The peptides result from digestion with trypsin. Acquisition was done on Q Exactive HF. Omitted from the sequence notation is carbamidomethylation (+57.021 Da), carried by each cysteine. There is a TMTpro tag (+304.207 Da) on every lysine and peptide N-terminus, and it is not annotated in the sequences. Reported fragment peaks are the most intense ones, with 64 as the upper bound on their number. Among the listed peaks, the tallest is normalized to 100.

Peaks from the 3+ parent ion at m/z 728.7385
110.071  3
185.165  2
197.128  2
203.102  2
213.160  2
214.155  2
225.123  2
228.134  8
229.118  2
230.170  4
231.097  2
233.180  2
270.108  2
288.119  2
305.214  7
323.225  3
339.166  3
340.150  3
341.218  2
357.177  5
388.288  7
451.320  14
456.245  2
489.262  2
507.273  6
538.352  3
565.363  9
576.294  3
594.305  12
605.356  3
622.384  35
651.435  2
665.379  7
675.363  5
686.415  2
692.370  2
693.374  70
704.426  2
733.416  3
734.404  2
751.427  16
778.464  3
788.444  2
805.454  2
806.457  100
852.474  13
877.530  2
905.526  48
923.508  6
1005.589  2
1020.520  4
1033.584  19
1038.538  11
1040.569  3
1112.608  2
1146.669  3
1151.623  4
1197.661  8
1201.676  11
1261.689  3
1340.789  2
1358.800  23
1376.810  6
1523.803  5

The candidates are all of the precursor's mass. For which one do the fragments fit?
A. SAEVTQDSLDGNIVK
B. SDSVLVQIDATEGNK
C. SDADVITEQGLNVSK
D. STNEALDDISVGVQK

B - SDSVLVQIDATEGNK.

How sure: almost certain
Fragment ions:
- b5, 806.457
- b4, 693.374
- b6, 905.526
- y3, 622.384
- b7, 1033.584
- y4, 751.427
- y1, 451.320
- y5, 852.474
- b3, 594.305
- y7, 1038.538
- y2, 565.363
- internal-VQ, 228.134
- a4, 665.379
- whole tag, 305.214
- y6, 923.508
- b2, 507.273
- b4-H2O, 675.363
- internal-QID, 357.177
- y7-H2O, 1020.520
- y8, 1151.623
- a5, 778.464
- b8, 1146.669
- y3-NH3, 605.356
- y4-H2O, 733.416
- b9, 1261.689
- b3-H2O, 576.294
- internal-LVQ, 341.218
- internal-ID, 229.118
- internal-DAT-H2O, 270.108
- b5-H2O, 788.444
- internal-VL-CO, 185.165
- internal-VL, 213.160
- y4-NH3, 734.404
- internal-DAT, 288.119
- a7, 1005.589
- b2-H2O, 489.262
- a6, 877.530
- internal-TE-CO, 203.102
- internal-TE, 231.097
- internal-VQID, 456.245